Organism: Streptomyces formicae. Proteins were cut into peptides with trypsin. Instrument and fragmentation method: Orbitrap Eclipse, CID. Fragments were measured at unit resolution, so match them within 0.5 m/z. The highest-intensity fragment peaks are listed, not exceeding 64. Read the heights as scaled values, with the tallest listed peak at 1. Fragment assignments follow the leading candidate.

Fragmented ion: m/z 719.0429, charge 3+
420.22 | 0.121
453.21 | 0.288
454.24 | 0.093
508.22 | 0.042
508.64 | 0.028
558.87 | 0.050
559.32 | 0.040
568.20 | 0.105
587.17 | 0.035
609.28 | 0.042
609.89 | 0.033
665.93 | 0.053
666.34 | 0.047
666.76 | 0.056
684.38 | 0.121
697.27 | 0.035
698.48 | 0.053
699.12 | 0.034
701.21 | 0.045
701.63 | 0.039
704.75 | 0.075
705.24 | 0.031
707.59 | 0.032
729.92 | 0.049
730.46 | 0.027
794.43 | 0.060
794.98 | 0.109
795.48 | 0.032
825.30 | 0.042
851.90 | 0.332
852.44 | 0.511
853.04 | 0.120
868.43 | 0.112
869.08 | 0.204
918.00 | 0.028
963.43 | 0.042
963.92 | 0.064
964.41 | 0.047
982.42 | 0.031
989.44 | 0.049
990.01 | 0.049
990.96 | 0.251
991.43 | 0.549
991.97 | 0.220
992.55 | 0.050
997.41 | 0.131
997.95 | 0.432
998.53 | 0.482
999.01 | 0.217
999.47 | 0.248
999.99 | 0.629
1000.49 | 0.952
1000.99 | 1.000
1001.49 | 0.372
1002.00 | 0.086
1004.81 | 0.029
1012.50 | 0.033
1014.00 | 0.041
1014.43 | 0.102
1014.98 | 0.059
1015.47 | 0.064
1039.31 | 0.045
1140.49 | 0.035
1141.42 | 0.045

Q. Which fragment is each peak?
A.
m/z 453.21: y3 +YDR
m/z 568.20: y4 +D
m/z 697.27: y5 +E
m/z 825.30: y6 +Q
m/z 1140.49: y9 +TTL
m/z 868.43: y11 2+ +K(+304.21)Y
m/z 420.22: b1 +(+304.21)-D
m/z 665.93: b6 2+
m/z 729.92: b7 2+ +Q
m/z 794.43: b8 2+ +E
m/z 851.90: b9 2+ +D
m/z 991.43: b11 2+ +YD
m/z 998.53: b3-NH3
m/z 454.24: y3 iso1

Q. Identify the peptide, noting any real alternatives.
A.
1) (+304.21)-DK(+304.21)YTTLQEDYDR [0.99]

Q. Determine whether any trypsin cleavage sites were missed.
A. Count: 1. Location: after K2.

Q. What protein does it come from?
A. Uricase (KY5_6544, A0A291QJ10), residues 172 to 183.

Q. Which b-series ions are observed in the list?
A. b1, b6, b7, b8, b9 and b11.